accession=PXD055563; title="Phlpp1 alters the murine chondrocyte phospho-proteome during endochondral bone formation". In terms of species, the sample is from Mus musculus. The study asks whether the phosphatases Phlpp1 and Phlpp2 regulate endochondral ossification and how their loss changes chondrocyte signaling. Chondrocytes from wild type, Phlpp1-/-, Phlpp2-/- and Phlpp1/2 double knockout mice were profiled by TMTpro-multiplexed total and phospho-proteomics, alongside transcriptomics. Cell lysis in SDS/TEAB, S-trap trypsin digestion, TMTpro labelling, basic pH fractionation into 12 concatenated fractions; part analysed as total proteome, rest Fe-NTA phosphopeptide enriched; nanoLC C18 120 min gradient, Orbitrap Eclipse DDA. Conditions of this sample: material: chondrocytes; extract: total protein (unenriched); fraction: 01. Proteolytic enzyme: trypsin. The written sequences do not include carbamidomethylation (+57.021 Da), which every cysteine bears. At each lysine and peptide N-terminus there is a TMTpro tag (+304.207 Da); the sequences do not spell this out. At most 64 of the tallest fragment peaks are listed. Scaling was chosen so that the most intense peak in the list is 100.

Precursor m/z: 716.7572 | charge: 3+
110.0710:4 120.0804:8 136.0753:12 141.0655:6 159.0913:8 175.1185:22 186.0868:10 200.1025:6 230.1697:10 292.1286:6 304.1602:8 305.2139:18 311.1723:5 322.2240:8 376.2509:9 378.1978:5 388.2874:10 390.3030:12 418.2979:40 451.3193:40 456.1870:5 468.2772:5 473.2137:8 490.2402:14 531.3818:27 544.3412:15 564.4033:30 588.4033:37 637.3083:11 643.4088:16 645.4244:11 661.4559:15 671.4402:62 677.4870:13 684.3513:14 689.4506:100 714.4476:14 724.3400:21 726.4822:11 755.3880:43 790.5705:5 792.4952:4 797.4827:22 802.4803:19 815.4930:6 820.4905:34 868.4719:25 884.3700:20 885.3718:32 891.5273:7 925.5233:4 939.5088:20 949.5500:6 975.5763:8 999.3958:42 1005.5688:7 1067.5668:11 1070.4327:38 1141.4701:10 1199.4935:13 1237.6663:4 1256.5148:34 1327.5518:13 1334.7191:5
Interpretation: YSEAIAQYQLIIK
Est. probability: 99%
Competing matches: none found
PTMs: only the fixed ones
Chemical formula: C88[13C]14H164N18[15N]4O27
Calculated mass: 2147.2487 Da
Precursor mass error: +0.5 ppm
Explained intensity: 23%
Bonds covered: 11 of 12
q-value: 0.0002
Measured neutral mass: 2147.250 Da
Order not fixed by the main ion series: Y8-Q9
Fragment assignments: 451.3193 = y(1), 564.4033 = y(2), 677.4870 = y(3), 790.5705 = y(4), 797.4827 = y(11)^2, 468.2772 = b(1), 684.3513 = b(3), 755.3880 = b(4), 868.4719 = b(5), 939.5088 = b(6), 1067.5668 = b(7), 136.0753 = immonium Y, 305.2139 = cleaved tag